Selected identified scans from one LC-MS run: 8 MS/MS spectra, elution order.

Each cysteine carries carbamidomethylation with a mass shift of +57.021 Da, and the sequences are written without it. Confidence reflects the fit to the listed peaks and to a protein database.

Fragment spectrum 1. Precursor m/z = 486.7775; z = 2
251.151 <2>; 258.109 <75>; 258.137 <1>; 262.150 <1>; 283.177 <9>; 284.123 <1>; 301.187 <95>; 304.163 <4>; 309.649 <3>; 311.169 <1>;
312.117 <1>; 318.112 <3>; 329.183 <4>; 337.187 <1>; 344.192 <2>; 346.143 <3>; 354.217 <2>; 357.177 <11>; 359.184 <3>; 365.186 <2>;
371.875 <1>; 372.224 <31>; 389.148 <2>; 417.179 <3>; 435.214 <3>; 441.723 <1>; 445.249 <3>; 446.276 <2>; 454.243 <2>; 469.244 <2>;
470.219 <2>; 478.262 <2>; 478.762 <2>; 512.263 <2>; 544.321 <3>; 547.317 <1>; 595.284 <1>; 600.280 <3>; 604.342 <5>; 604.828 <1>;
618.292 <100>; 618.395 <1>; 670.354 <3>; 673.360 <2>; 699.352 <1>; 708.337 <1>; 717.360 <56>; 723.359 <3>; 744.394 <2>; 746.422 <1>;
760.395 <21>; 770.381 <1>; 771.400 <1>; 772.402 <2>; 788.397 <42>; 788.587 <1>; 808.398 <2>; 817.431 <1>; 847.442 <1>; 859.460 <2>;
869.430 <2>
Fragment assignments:
ion	m/z
y7+	760.395
y5+	544.321
y4+	445.249
p-NH3++ isotope	478.762
p-NH3++	478.262
y8+	859.460
y6+	673.360
y6++	337.187
Ranked matches:
* LVSEVAQAR, 0.90
Mods: none
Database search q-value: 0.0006
Observed mass: 971.540 Da
Probable co-eluting peptide: DAAVMDAPGK, charge 2, m/z 487.73; its peaks: b3+ 258.109, y3+ 301.187, b4+ 357.177, y4+ 372.224, y6+ 618.292, y7+ 717.360, y8+ 788.397

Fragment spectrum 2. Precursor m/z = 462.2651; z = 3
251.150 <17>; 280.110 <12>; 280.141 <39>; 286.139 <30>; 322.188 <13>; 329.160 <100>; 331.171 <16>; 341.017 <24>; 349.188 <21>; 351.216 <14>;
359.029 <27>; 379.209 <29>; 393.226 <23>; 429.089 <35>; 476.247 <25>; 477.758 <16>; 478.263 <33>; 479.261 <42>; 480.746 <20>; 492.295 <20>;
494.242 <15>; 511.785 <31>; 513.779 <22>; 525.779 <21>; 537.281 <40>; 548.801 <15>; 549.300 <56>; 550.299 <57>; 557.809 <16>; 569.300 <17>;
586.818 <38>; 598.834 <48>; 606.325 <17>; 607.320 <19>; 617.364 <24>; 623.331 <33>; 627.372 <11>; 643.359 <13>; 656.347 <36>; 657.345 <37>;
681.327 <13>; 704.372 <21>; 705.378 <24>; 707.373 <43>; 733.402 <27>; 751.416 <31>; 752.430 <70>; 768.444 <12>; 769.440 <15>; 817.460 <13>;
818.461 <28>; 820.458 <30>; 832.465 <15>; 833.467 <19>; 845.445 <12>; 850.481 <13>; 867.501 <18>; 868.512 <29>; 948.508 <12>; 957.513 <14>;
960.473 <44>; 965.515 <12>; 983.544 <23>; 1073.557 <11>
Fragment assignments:
ion	m/z
y8+	960.473
y9++	537.281
y10++	586.818
y8++	480.746
y11++	643.359
y7+	845.445
y9+	1073.557
Ranked matches:
* VLVIDDEANLRK, 0.90
Mods: none
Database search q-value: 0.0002
Observed mass: 1383.773 Da

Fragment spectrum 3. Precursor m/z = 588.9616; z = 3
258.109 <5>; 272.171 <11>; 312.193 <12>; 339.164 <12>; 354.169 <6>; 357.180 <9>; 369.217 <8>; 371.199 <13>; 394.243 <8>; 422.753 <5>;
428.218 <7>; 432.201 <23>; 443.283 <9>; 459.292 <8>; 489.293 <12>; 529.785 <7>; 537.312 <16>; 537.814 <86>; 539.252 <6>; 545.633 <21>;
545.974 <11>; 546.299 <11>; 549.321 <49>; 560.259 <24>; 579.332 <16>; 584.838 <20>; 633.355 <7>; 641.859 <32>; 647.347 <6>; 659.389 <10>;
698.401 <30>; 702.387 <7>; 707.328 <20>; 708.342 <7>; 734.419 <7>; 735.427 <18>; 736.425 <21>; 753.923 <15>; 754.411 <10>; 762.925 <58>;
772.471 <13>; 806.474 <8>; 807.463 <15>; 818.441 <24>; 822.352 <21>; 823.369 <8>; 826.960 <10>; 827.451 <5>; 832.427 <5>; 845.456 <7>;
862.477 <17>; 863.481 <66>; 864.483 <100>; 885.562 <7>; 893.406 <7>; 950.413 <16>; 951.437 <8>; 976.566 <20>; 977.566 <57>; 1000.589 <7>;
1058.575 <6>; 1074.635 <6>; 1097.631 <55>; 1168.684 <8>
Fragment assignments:
ion	m/z
y4+	560.259
y3+	432.201
y6+	822.352
y5+	707.328
b5-H2O+	537.312
y8+	950.413
y2+	272.171
b10++	529.785
b6+	702.387
y7+	893.406
y5++	354.169
y14++	832.427
Ranked matches:
* TPVKEFLGADFQCPR, 0.90
Mods: only the fixed ones
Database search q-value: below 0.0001
Observed mass: 1763.863 Da

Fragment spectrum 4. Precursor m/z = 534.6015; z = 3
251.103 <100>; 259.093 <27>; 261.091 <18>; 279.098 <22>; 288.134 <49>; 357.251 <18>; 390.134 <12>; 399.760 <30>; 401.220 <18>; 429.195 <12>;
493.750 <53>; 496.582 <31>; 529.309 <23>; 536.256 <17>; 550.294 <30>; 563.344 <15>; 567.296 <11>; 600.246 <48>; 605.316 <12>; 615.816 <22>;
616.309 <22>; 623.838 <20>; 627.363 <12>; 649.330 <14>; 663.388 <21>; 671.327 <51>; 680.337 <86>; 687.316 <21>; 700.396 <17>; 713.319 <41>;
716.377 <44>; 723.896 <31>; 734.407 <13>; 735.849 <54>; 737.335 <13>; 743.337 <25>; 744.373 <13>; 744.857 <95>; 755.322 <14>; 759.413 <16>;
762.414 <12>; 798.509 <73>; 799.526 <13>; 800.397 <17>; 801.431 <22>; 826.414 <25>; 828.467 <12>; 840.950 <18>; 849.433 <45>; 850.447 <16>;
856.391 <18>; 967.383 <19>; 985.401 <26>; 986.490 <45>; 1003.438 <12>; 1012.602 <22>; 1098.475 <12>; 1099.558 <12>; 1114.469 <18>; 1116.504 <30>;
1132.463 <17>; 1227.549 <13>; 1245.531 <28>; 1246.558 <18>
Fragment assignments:
ion	m/z
y12++	744.857
y11++	680.337
y12-H2O++	735.849
y8++	493.750
y11-H2O++	671.327
y8+	986.490
y7+	849.433
y9++	550.294
b10+	1245.531
y10++	615.816
b5+	616.309
y3+	357.251
b10-H2O+	1227.549
y6+	734.407
b9+	1098.475
y9+	1099.558
int. EEM	390.134
Ranked matches:
* LEEMLHDETFLPK, 0.99
Mods: none
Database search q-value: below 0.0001
Observed mass: 1600.783 Da

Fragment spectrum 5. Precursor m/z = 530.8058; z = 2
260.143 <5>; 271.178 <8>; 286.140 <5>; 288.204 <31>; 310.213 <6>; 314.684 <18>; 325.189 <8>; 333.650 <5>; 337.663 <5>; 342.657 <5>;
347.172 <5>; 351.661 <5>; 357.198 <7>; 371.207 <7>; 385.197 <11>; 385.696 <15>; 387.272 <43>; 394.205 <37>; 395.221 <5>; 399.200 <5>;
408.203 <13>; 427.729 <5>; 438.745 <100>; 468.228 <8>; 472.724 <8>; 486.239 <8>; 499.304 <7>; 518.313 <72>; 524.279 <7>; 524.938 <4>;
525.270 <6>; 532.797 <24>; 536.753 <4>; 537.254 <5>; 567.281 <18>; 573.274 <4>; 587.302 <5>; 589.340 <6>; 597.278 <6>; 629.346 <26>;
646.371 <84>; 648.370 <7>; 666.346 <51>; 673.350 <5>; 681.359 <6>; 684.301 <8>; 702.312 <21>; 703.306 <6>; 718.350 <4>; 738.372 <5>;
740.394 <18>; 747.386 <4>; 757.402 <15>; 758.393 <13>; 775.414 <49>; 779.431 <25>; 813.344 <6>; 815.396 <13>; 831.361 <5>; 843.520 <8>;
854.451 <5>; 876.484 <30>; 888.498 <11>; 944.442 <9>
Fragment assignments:
ion	m/z
y8++	438.745
y6+	666.346
y8+	876.484
y7+	779.431
y5+	567.281
int. PLV	310.213
Ranked matches:
* LAPLVSGFEK, 0.90
Mods: none
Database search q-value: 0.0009
Observed mass: 1059.597 Da

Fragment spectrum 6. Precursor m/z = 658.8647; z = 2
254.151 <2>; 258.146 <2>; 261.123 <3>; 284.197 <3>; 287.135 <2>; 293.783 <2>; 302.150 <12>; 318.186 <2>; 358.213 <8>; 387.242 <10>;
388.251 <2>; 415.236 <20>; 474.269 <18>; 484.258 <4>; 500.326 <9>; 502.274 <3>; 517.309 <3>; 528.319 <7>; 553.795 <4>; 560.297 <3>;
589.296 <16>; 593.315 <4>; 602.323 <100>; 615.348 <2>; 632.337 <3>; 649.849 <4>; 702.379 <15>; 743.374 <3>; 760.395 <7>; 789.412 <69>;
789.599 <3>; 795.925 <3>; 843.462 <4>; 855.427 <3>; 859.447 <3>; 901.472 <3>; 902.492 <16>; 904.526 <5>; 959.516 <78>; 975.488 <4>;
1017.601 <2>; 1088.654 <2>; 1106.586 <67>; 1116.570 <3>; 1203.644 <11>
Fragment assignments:
ion	m/z
y11++	602.323
y9+	959.516
y7+	789.412
y10+	1106.586
b4+	415.236
y4+	474.269
y8+	902.492
y5+	589.296
y6+	702.379
int. PFG	302.150
y11+	1203.644
a4+	387.242
a5+	500.326
b3+	358.213
b5+	528.319
y10++	553.795
b8+	843.462
y11-H2O++	593.315
int. GLS	258.146
b6+	615.348
y2-NH3+	287.135
Ranked matches:
* LPFGLSLDAVER, 0.99
Mods: none
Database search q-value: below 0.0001
Observed mass: 1315.715 Da
Probable co-eluting peptide: MALQELGLPYVQDAAVTR, charge 3, m/z 659.02; its peaks: y5+ 517.309, y6+ 632.337, b7+ 743.374, y7+ 760.395, b10+ 1116.570

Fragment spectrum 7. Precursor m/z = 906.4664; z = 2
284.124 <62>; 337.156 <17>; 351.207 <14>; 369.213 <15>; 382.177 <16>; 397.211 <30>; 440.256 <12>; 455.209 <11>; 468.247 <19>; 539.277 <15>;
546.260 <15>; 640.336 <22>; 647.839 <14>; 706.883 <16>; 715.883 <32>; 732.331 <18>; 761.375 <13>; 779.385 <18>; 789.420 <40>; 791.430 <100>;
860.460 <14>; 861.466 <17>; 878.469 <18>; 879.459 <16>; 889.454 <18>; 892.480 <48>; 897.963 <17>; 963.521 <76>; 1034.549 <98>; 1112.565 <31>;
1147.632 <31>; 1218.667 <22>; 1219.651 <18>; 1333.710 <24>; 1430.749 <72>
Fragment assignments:
ion	m/z
y7+	791.430
y10+	1034.549
y9+	963.521
y14+	1430.749
int. PDA	284.124
y8+	892.480
y15++	789.420
y14++	715.883
y11+	1147.632
int. PDAL	397.211
y13+	1333.710
y12+	1218.667
int. PDALA	468.247
p-NH3++	897.963
b3+	382.177
y14-H2O++	706.883
int. TPLG	369.213
int. PLGYD	546.260
Ranked matches:
* AYFPDALAATPLGYDVK, 0.99
Mods: none
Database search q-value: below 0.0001
Observed mass: 1810.918 Da

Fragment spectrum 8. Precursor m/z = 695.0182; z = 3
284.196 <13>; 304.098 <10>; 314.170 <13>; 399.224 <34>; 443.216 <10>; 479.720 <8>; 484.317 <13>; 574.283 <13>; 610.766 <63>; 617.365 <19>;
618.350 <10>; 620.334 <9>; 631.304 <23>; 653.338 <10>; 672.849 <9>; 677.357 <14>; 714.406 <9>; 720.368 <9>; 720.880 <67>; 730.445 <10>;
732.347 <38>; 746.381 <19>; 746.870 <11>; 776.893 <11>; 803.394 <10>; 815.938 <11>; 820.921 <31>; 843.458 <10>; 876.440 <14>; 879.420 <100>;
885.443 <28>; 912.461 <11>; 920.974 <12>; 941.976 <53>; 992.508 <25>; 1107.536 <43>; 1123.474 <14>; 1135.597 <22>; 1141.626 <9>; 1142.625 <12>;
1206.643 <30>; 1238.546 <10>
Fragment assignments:
ion	m/z
y12++	720.880
y16++	941.976
y14++	820.921
y10+	1206.643
y15++	885.443
y9+	1135.597
y5+	617.365
y15-H2O++	876.440
b3+	314.170
y13-NH3++	776.893
y6+	730.445
b4+	443.216
Ranked matches:
* AELEAEPHAEEFLSLLER, 0.90
Mods: none
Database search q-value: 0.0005
Observed mass: 2082.033 Da
Probable co-eluting peptide: GLLDIFTGGSGPEK, charge 2, m/z 695.86; its peaks: b3+ 284.196, b4+ 399.224, y6+ 574.283, y7+ 631.304, y9+ 879.420, y10+ 992.508, y11+ 1107.536

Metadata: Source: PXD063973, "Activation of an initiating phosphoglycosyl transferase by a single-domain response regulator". Species: Myxococcus xanthus DK 1622. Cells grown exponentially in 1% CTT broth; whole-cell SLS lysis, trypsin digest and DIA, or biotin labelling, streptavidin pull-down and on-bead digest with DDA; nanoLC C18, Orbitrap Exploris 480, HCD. The sample: strain: DK1622 background; material: cells. Digest: trypsin. Data were collected with HCD fragmentation on Orbitrap Exploris 480.